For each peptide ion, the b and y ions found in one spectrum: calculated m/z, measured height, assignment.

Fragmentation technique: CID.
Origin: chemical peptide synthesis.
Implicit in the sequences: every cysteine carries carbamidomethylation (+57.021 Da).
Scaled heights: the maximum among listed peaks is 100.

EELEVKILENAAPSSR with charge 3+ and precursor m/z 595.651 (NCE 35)
175.095 1 y3²⁺
175.119 1 y1
223.622 8 y4²⁺
259.092 4 b2
259.140 4 y5²⁺
262.151 1 y2
294.659 1 y6²⁺
349.183 3 y3
351.680 3 y7²⁺
364.695 1 b6²⁺
372.177 1 b3
416.201 3 y8²⁺
421.237 1 b7²⁺
446.236 100 y4
472.743 2 y9²⁺
477.779 1 b8²⁺
501.219 2 b4
517.273 30 y5
529.285 3 y10²⁺
542.300 2 b9²⁺
588.310 6 y6
599.322 1 b10²⁺
600.288 2 b5
634.840 10 b11²⁺
642.867 13 y12²⁺
670.359 29 b12²⁺
702.353 7 y7
707.388 12 y13²⁺
728.383 3 b6
762.401 4 b14²⁺
763.930 19 y14²⁺
805.917 1 b15²⁺
828.452 2 y15²⁺
831.396 3 y8
841.467 1 b7
944.480 2 y9
954.551 2 b8
1057.564 1 y10
1083.593 1 b9
1197.636 1 b10
1268.673 1 b11
1284.727 1 y12
1339.710 1 b12

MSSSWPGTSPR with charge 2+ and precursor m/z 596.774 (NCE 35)
175.119 1 y1
219.080 2 b2
259.140 1 y5²⁺
272.172 2 y2
306.112 1 b3
307.666 1 y6²⁺
359.204 6 y3
393.144 2 b4
400.706 2 y7²⁺
444.222 1 y8²⁺
460.251 1 y4
487.738 4 y9²⁺
517.273 5 y5
579.223 47 b5
614.326 100 y6
676.276 3 b6
733.297 1 b7
800.405 11 y7
834.345 3 b8
887.437 5 y8
921.377 2 b9
974.469 8 y9
1018.430 1 b10
1061.501 2 y10

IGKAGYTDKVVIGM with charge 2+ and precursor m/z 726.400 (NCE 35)
207.080 1 y2
299.208 3 b3
320.164 6 y3
346.192 1 b7²⁺
370.245 6 b4
381.215 1 y7²⁺
419.232 2 y4
427.266 17 b5
467.753 1 b9²⁺
513.270 5 y9²⁺
517.287 6 b10²⁺
518.301 1 y5
566.822 32 b11²⁺
577.300 50 y11²⁺
590.330 12 b6
623.364 100 b12²⁺
641.347 10 y12²⁺
646.396 7 y6
651.874 28 b13²⁺
669.858 4 y13²⁺
691.377 5 b7
761.423 3 y7
806.404 8 b8
862.470 8 y8
934.499 5 b9
1025.534 4 y9
1033.568 10 b10
1082.555 9 y10
1132.636 36 b11
1153.592 9 y11
1245.720 3 b12
1281.687 1 y12
1302.742 1 b13

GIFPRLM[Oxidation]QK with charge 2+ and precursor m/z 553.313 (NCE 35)
171.113 3 b2
268.149 1 y4²⁺
275.171 3 y2
318.181 6 b3
346.200 1 y5²⁺
394.726 31 y6²⁺
415.234 8 b4
422.207 3 y3
468.260 100 y7²⁺
524.802 7 y8²⁺
535.291 13 y4
571.335 5 b5
684.419 5 b6
691.392 3 y5
788.445 62 y6
831.455 15 b7
935.513 19 y7
959.513 17 b8

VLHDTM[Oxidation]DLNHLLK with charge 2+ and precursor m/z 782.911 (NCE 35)
260.197 2 y2
350.219 8 b3
357.168 1 b6²⁺
369.237 1 y6²⁺
373.281 3 y3
465.246 7 b4
471.223 1 b8²⁺
510.340 5 y4
528.245 1 b9²⁺
550.792 1 y9²⁺
566.293 3 b5
596.774 12 b10²⁺
608.306 2 y10²⁺
624.383 5 y5
653.316 24 b11²⁺
676.835 100 y11²⁺
709.858 33 b12²⁺
713.329 3 b6
733.377 12 y12²⁺
737.467 14 y6
828.356 10 b7
852.494 6 y7
941.440 4 b8
999.529 4 y8
1055.483 5 b9
1100.577 15 y9
1192.542 5 b10
1215.604 18 y10
1305.626 6 b11
1352.663 3 y11
1418.710 2 b12
1465.747 1 y12

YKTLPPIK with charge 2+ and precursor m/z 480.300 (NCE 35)
147.113 2 y1
253.652 1 b4²⁺
260.197 1 y2
292.166 34 b2
302.179 1 b5²⁺
334.721 1 y6²⁺
350.705 1 b6²⁺
357.250 2 y3
393.213 6 b3
398.768 9 y7²⁺
454.302 27 y4
506.297 9 b4
567.386 15 y5
603.350 1 b5
668.434 100 y6
700.403 1 b6
796.529 2 y7
813.487 7 b7

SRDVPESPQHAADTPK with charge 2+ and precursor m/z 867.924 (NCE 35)
244.140 3 b2
244.166 3 y2
345.213 36 y3
359.167 30 b3
434.220 1 y8²⁺
458.236 24 b4
460.240 3 y4
531.277 11 y5
555.289 4 b5
567.270 13 b10²⁺
602.314 34 y6
602.789 34 b11²⁺
638.307 14 b12²⁺
639.310 7 y12²⁺
684.331 60 b6
688.844 3 y13²⁺
695.821 49 b13²⁺
739.373 15 y7
746.345 29 b14²⁺
746.357 29 y14²⁺
771.363 36 b7
794.871 6 b15²⁺
824.408 3 y15²⁺
964.485 23 y9
996.474 30 b9
1051.517 34 y10
1133.533 27 b10
1180.559 1 y11
1204.571 19 b11
1275.608 19 b12
1277.612 39 y12
1376.680 20 y13
1390.635 100 b13
1491.682 24 b14
1491.707 24 y14

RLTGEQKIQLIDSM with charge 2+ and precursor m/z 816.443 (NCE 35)
237.090 1 y2
270.192 2 b2
352.117 2 y3
371.240 4 b3
407.233 3 b7²⁺
428.262 2 b4
463.775 5 b8²⁺
465.201 3 y4
474.265 1 y8²⁺
527.804 5 b9²⁺
538.294 2 y9²⁺
557.304 21 b5
578.285 3 y5
584.346 20 b10²⁺
640.888 32 b11²⁺
685.363 29 b6
698.401 100 b12²⁺
706.344 8 y6
738.392 1 y13²⁺
741.917 10 b13²⁺
813.458 1 b7
926.542 40 b8
947.523 4 y8
1054.600 23 b9
1075.582 5 y9
1167.684 11 b10
1204.624 1 y10
1261.646 1 y11
1280.769 2 b11
1362.693 1 y12
1395.795 1 b12
1475.777 1 y13

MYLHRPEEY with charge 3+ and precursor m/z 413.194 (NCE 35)
182.081 12 y1
273.131 1 b4²⁺
295.111 3 b2
311.124 1 y2
347.164 1 y5²⁺
351.181 3 b5²⁺
399.708 1 b6²⁺
408.195 1 b3
415.693 1 y6²⁺
440.166 1 y3
464.229 6 b7²⁺
472.235 15 y7²⁺
528.750 100 b8²⁺
537.219 5 y4
545.254 17 b4
553.767 99 y8²⁺
693.320 1 y5
701.355 1 b5
798.408 1 b6
830.379 1 y6
927.451 1 b7
943.463 1 y7

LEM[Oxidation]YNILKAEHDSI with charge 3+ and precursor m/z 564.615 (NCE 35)
219.134 3 y2
236.114 1 y4²⁺
243.134 15 b2
300.635 1 y5²⁺
334.161 2 y3
336.153 1 y6²⁺
390.169 5 b3
400.201 5 y7²⁺
456.743 4 y8²⁺
471.220 5 y4
511.273 1 b8²⁺
513.285 3 y9²⁺
546.792 13 b9²⁺
553.233 29 b4
570.306 1 y10²⁺
600.262 2 y5
611.313 1 b10²⁺
651.838 35 y11²⁺
667.276 4 b5
671.299 10 y6
679.842 9 b11²⁺
725.356 100 y12²⁺
737.356 19 b12²⁺
780.872 23 b13²⁺
789.877 61 y13²⁺
799.394 8 y7
893.444 3 b7
912.479 5 y8
1021.539 1 b8
1025.563 1 y9
1092.576 1 b9
1139.605 1 y10
1221.618 1 b10
1302.669 1 y11